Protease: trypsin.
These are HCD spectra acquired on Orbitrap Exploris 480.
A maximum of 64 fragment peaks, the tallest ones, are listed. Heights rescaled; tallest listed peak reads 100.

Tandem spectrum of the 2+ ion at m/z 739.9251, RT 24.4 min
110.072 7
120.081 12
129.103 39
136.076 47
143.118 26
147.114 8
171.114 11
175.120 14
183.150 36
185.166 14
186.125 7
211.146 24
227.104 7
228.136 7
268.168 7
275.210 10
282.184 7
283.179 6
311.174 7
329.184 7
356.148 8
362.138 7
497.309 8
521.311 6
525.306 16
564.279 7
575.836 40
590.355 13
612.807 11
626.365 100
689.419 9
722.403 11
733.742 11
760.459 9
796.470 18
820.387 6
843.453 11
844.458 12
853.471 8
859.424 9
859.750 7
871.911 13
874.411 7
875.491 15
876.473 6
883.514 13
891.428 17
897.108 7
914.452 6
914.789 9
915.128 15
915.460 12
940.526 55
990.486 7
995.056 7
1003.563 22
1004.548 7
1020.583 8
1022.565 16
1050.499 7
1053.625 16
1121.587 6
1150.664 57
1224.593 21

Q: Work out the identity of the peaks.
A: a2 143.118, b2 171.114, y1 175.120, b3 228.136, b4-H2O 311.174, b4 329.184, b6-H2O 521.311, int. PLGSGI 525.306, y12++ 575.836, y6 626.365, y8 796.470, y9 883.514, y10 940.526, y12 1150.664

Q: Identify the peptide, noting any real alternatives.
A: IGGTPLGSGIPGPVTR
Assignment confidence: 0.99
Further peaks fit a co-eluting peptide: GLPLAYNKDM[Oxidation]QEDKESVFDAVDTVKK, charge 4, m/z 739.88; its peaks: y1 147.114, b3 268.168, y2 275.210, y5 590.355, y6 689.419, y7 760.459, y8 875.491, y9 1022.565